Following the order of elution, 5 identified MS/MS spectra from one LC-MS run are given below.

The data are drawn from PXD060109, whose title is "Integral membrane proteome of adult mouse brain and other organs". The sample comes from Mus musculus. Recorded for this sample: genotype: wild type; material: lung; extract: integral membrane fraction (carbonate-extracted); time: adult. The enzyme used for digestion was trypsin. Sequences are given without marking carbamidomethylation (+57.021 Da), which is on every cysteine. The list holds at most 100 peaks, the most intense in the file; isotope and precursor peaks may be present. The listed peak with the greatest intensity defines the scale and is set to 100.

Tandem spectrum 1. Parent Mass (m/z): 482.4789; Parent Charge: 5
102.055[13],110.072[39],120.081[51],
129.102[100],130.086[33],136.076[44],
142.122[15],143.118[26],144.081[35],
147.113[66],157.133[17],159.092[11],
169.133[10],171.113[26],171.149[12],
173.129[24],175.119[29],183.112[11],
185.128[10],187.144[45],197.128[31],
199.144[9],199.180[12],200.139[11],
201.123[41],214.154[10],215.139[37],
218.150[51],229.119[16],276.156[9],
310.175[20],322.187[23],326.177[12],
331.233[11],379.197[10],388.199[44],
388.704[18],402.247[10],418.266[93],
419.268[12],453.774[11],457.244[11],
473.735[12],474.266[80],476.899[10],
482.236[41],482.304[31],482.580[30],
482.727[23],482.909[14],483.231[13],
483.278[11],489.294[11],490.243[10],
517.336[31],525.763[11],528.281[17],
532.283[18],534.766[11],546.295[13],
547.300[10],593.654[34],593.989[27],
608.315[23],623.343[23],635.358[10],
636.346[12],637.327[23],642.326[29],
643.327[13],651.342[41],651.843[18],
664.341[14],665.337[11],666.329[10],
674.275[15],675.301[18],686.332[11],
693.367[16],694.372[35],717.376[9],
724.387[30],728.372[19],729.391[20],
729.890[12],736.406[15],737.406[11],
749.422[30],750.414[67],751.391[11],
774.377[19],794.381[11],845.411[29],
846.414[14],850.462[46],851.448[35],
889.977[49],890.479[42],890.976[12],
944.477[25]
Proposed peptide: ALHASGAKVVAVTRTNSDLVSLAK 90%
Annotation:
- y1-H2O+, 129.102
- y4+, 418.266
- y1+, 147.113
- y2+, 218.150
- b18++, 889.977
- b18++ isotope, 890.479
- y2-NH3+, 201.123
- Imm-H, 110.072
- b18+++, 593.654
- y1-NH3+, 130.086
- y5+, 517.336
- b18+++ isotope, 593.989
- b7+, 608.315
- b3+, 322.187
- a2+, 157.133
- b8+, 736.406
- b18++ 2nd isotope, 890.976
- y4+ isotope, 419.268
- y2-H2O+, 200.139
- y3+, 331.233
- b8+ isotope, 737.406
- b2+, 185.128

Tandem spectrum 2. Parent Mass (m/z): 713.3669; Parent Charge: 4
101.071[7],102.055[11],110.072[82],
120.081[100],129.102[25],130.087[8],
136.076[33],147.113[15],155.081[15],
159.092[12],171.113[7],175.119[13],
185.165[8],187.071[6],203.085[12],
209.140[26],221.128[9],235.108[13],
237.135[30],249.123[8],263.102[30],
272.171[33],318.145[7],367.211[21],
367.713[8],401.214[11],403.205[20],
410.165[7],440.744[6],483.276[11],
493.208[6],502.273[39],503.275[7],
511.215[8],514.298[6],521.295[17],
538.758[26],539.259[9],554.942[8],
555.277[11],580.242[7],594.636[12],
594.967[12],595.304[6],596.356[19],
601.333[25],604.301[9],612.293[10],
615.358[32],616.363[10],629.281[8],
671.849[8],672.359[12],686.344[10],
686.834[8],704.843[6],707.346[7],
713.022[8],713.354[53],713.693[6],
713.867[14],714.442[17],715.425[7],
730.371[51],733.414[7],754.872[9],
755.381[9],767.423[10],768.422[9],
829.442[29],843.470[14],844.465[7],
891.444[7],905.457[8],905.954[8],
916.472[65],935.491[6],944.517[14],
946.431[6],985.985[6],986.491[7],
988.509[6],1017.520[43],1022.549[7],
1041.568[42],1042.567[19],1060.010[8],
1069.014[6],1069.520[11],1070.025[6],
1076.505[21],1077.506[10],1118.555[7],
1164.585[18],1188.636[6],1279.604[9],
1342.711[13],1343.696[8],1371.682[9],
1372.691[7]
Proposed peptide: HVFVIHFYQAEHPGFPTEVIVNGGR 99%
Annotation:
- Imm-F, 120.081
- Imm-H, 110.072
- y10+, 1041.568
- y5+, 502.273
- Imm-Y, 136.076
- y6+, 615.358
- b2+, 237.135
- a2+, 209.140
- b6++, 367.211
- y4+, 403.205
- b5+, 596.356
- y10+ isotope, 1042.567
- y10++, 521.295
- internal-PG, 155.081
- y8+, 843.470
- y9+, 944.517
- y1+, 175.119
- y13+, 1342.711
- b18++ isotope, 1069.520
- Imm-E, 102.055
- b4+, 483.276
- b14+++ isotope, 555.277
- y6+ isotope, 616.363
- b11++, 686.344
- b11+, 1371.682
- b12++, 754.872
- b12++ isotope, 755.381
- b6++ isotope, 367.713
- b15++, 905.457
- b14+++, 554.942
- b18-H2O++, 1060.010
- b15++ isotope, 905.954
- y13++, 671.849
- a11+, 1343.696
- b6+, 733.414
- Imm-Q, 101.071
- y5+ isotope, 503.275
- y18++ isotope, 986.491
- b19++, 1118.555
- b11+ isotope, 1372.691
- b18++, 1069.014
- y11+, 1188.636
- b18++ 2nd isotope, 1070.025
- y18++, 985.985
- b7++, 440.744
Likely co-fragmented peptide: FDFTSVESIEPR [z=2] - b2+ 263.102, y2+ 272.171, y3+ 401.214, b4+ 511.215, y4+ 514.298, y5+ 601.333, y6+ 730.371, y7+ 829.442, y8+ 916.472, y9+ 1017.520, y10+ 1164.585

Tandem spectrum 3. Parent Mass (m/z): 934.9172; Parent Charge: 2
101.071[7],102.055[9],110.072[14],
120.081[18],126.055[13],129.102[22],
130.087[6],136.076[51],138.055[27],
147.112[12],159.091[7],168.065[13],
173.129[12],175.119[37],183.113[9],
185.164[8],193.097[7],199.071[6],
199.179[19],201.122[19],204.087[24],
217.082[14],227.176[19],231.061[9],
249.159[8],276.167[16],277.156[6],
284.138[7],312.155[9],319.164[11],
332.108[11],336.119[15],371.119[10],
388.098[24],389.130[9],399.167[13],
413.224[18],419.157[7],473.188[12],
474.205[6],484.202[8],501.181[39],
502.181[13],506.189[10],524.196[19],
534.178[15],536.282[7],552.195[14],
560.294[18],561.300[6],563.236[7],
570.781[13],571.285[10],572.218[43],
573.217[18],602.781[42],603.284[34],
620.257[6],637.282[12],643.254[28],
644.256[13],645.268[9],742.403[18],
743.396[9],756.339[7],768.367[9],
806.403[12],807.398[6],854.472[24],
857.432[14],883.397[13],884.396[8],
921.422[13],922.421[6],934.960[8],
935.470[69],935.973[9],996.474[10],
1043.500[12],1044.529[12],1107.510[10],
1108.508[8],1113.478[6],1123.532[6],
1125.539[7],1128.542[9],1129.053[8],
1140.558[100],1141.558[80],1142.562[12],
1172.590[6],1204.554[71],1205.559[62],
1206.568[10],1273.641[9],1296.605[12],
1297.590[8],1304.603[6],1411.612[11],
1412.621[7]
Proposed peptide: ISEDGYPWDM[Oxidation]VFHTR 99%
Annotation:
- y9-CH4SO+, 1140.558
- y9-CH4SO+ isotope, 1141.558
- y9+, 1204.554
- y9+ isotope, 1205.559
- Imm-Y, 136.076
- y9++, 602.781
- y1+, 175.119
- y9++ isotope, 603.284
- b2+, 201.122
- Imm-F, 120.081
- y6-CH4SO+, 742.403
- y4+, 560.294
- y3+, 413.224
- y2+, 276.167
- internal-DGY, 336.119
- Imm-H, 110.072
- internal-PWD, 399.167
- y9-CH4SO++, 570.781
- y7+, 921.422
- a2+, 173.129
- y6+, 806.403
- y8-CH4SO+, 1043.500
- y9-CH4SO+ 2nd isotope, 1142.562
- internal-SED, 332.108
- y9-CH4SO++ isotope, 571.285
- y9+ 2nd isotope, 1206.568
- y8+, 1107.510
- internal-PWDM[Oxidation]V, 645.268
- Imm-E, 102.055
- b3-H2O+, 312.155
- b2-H2O+, 183.113
- internal-SEDG, 389.130
- y8+ isotope, 1108.508
- b5-H2O+, 484.202
- Imm-W, 159.091
- y4+ isotope, 561.300
- y7+ isotope, 922.421

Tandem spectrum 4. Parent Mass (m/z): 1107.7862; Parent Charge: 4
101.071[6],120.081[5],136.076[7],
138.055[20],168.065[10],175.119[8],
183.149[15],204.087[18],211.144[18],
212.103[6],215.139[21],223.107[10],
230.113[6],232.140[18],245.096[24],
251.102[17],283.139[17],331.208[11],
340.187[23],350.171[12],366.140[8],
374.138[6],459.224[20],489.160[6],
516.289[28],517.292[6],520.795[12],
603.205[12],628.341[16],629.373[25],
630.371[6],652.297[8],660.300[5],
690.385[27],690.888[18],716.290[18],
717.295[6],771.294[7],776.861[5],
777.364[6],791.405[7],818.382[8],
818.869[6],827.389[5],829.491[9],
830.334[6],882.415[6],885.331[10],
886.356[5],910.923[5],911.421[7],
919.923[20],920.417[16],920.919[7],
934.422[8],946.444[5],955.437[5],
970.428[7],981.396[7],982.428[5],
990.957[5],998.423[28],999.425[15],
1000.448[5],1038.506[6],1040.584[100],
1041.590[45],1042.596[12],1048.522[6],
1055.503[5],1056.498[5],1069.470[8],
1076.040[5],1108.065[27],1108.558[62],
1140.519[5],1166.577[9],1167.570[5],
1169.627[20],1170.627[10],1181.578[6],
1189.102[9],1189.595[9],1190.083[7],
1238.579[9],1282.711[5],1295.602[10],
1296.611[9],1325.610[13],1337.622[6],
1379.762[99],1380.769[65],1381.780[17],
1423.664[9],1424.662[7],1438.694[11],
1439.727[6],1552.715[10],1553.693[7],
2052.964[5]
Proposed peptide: SYVFYLHQQEQETQGAAAPANPEM[Oxidation]DNLPLEPNSILGQVGR 99%
Annotation:
- y10+, 1040.584
- y13+, 1379.762
- y13+ isotope, 1380.769
- y10+ isotope, 1041.590
- y5+, 516.289
- y13++, 690.385
- y6+, 629.373
- internal-PLE, 340.187
- y11+, 1169.627
- b15++, 919.923
- y2+, 232.140
- internal-LP, 211.144
- y13++ isotope, 690.888
- internal-PEM[Oxidation]DNL, 716.290
- internal-PAN, 283.139
- y13+ 2nd isotope, 1381.780
- b2+, 251.102
- b15++ isotope, 920.417
- internal-LP-CO, 183.149
- y10++, 520.795
- y10+ 2nd isotope, 1042.596
- internal-PEM[Oxidation]DN, 603.205
- b3+, 350.171
- y3+, 331.208
- b12+, 1552.715
- a2+, 223.107
- y11+ isotope, 1170.627
- b10+, 1295.602
- y22++ isotope, 1189.595
- b9+, 1166.577
- b11+, 1423.664
- b10+ isotope, 1296.611
- y22++, 1189.102
- y8+, 829.491
- y1+, 175.119
- b13-H2O++, 818.382
- Imm-Y, 136.076
- b11+ isotope, 1424.662
- b15++ 2nd isotope, 920.919
- b15-H2O++ isotope, 911.421
- internal-PEM[Oxidation]DNL isotope, 717.295
- b8+, 1038.506
- Imm-Q, 101.071
- internal-NP, 212.103
- internal-PEM[Oxidation], 374.138
- y5+ isotope, 517.292
- b14-H2O++, 882.415
- internal-TQ, 230.113
- y6+ isotope, 630.371
- b13-NH3++, 818.869
- b12++ isotope, 777.364
- b5+, 660.300
- b16++, 955.437
- b17++, 990.957
- b13++, 827.389
- Imm-F, 120.081
- b12++, 776.861
- b15-H2O++, 910.923
- b16-H2O++, 946.444
- y12+, 1282.711

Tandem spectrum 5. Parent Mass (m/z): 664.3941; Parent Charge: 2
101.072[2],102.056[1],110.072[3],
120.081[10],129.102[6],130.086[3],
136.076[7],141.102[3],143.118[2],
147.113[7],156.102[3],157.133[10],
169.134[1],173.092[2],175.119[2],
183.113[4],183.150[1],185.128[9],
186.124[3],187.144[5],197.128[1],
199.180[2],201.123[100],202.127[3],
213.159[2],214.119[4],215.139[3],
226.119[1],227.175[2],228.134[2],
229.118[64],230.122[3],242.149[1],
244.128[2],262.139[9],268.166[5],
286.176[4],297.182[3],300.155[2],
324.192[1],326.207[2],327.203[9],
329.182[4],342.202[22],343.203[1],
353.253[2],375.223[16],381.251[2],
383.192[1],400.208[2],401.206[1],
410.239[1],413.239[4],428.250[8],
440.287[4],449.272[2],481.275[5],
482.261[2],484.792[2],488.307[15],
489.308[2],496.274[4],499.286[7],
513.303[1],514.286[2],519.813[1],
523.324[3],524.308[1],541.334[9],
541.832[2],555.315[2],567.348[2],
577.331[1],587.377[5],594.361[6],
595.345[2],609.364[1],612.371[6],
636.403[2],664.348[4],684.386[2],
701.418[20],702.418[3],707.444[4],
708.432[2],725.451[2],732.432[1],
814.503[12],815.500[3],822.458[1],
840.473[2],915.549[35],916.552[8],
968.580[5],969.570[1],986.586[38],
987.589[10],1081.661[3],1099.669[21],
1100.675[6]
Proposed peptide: DILATINVILDK 99%
Annotation:
- a2+, 201.123
- b2+, 229.118
- y9+, 986.586
- y8+, 915.549
- b3+, 342.202
- y10+, 1099.669
- y6+, 701.418
- y3+, 375.223
- y4+, 488.307
- y7+, 814.503
- y9+ isotope, 987.589
- internal-LA-CO, 157.133
- internal-INV, 327.203
- y2+, 262.139
- y10-H2O++, 541.334
- internal-LA, 185.128
- internal-TINV, 428.250
- y8+ isotope, 916.552
- y1+, 147.113
- y1-H2O+, 129.102
- y10+ isotope, 1100.675
- y9-H2O+, 968.580
- y5+, 587.377
- internal-TI-CO, 187.144
- internal-LAT-H2O, 268.166
- internal-TIN, 329.182
- internal-NV, 214.119
- b4+, 413.239
- b5-H2O+, 496.274
- internal-INVI, 440.287
- internal-LAT, 286.176
- a2+ isotope, 202.127
- y10-H2O+, 1081.661
- b2+ isotope, 230.122
- internal-NV-CO, 186.124
- y6+ isotope, 702.418
- y7+ isotope, 815.500
- internal-TI, 215.139
- y1-NH3+, 130.086
- internal-IN, 228.134
- y9-H2O++, 484.792
- internal-IL, 227.175
- y8-H2O++, 449.272
- internal-IL-CO, 199.180
- y2-H2O+, 244.128
- b5+, 514.286
- internal-VI, 213.159
- y10-H2O++ isotope, 541.832
- y4+ isotope, 489.308
- y6-NH3+, 684.386
- internal-AT, 173.092
- b6-H2O+, 609.364
- b3+ isotope, 343.203
- b3-H2O+, 324.192
- internal-TI-H2O, 197.128